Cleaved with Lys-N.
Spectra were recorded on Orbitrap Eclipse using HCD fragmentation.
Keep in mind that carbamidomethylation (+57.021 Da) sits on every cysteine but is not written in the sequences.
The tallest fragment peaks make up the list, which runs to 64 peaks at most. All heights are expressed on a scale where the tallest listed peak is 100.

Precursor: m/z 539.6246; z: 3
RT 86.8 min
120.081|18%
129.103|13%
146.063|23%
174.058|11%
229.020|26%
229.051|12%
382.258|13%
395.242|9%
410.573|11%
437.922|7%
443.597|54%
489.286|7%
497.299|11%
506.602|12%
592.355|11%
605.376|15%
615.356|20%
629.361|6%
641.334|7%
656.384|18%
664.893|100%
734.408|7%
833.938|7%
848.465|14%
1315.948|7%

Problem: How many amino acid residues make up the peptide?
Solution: 13 amino acid residues.

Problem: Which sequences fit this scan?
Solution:
- (+42.01)-MDPRKVNELRAFV, probability 99%

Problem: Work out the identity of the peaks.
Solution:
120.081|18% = immonium F
129.103|13% = ?
146.063|23% = a1
174.058|11% = b1
229.020|26% = ?
229.051|12% = ?
382.258|13% = internal-PRK
395.242|9% = ?
410.573|11% = ?
437.922|7% = ?
443.597|54% = y11(3+)
489.286|7% = ?
497.299|11% = ?
506.602|12% = ?
592.355|11% = ?
605.376|15% = y5
615.356|20% = ?
629.361|6% = ?
641.334|7% = b10(2+)
656.384|18% = y11-NH3(2+)
664.893|100% = y11(2+)
734.408|7% = y6
833.938|7% = ?
848.465|14% = y7
1315.948|7% = ?